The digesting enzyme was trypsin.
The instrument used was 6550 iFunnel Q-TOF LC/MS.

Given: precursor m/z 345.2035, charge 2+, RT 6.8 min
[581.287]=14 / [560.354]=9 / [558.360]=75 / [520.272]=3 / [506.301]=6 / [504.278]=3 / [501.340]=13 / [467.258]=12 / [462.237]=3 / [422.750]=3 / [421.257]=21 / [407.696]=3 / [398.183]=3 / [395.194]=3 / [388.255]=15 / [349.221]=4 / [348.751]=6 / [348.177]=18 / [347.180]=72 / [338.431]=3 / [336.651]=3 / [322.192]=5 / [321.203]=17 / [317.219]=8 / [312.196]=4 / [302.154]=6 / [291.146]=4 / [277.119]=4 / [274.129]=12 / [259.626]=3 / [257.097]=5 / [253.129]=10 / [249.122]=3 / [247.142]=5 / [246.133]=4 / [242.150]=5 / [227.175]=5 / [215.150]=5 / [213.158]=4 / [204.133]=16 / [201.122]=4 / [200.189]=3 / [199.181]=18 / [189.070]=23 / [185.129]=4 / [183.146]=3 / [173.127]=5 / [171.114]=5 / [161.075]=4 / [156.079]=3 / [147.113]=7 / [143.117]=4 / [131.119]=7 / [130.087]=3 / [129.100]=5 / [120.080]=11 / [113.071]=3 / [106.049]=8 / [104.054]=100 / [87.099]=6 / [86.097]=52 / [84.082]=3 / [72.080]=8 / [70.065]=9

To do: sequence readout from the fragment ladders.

The precursor at m/z 345.2035, charge 2+, has a neutral mass of 688.392 Da.

y ions in order from the C-terminus, measured from water plus a proton (19.018):
y1 147.113: +128.095 = K
y2 204.133: +57.020 = G
y3 317.219: +113.086 = L/I
y4 388.255: +71.036 = A
y5 501.340: +113.085 = L/I
y6 558.360: +57.020 = G
Spacing between the final y ion and MH+: 131.04 = M

b series (read from the N-terminus; start 1.007, a proton):
b2 189.070: +188.063 = tentatively G + M, or S + T, order unknown
b3 302.154: +113.084 = L/I

Matched to MGIALGK, 688.394 Da calc. The mass differences alone cannot distinguish L from I.

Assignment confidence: very strong, 99%
Fragment ions: 84.082 is immonium K-NH3, 86.097 is immonium L/I, 87.099 is immonium L/I isotope, 104.054 is immonium M, 130.087 is y(1)-NH3, 143.117 is internal GI-CO, 147.113 is y(1), 161.075 is a(2), 171.114 is internal GI, 185.129 is internal IA, 189.070 is b(2), 204.133 is y(2), 242.150 is internal GIA, 302.154 is b(3), 317.219 is y(3), 388.255 is y(4), 501.340 is y(5), 558.360 is y(6)